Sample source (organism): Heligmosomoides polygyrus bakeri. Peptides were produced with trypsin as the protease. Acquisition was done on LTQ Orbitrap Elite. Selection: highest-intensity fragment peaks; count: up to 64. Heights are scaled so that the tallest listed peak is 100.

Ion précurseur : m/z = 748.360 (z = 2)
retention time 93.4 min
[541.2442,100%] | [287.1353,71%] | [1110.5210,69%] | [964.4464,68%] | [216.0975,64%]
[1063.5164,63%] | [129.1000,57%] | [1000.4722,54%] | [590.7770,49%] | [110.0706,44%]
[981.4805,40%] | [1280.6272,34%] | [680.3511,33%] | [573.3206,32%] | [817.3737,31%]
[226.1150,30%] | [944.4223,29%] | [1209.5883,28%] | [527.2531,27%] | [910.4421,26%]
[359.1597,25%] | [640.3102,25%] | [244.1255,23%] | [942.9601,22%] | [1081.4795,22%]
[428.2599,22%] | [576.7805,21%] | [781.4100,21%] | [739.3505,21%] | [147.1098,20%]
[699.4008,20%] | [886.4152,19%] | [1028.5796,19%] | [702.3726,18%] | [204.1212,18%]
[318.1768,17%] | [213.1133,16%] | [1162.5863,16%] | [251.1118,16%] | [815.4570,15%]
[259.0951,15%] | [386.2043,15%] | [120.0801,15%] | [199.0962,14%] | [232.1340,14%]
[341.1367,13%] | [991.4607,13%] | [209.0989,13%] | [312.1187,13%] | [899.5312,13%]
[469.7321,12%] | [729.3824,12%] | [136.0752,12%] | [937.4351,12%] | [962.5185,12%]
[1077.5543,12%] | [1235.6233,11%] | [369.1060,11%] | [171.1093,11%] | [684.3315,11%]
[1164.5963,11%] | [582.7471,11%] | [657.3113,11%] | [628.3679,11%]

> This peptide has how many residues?
14 residues long.

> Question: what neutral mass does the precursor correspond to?
(m/z − 1.00728) × 2 = 1494.705 Da.

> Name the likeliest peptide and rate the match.
- SQAVEAETPFGFGR (firm, 99%)

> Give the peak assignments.
120.0801 is F immonium | 216.0975 is b2 | 287.1353 is b3 | 386.2043 is b4 | 680.3511 is y6 | 739.3505 is p-H2O^2 | 910.4421 is y8 | 964.4464 is y9-NH3 | 981.4805 is y9 | 1110.5210 is y10 | 1209.5883 is y11 | 1280.6272 is y12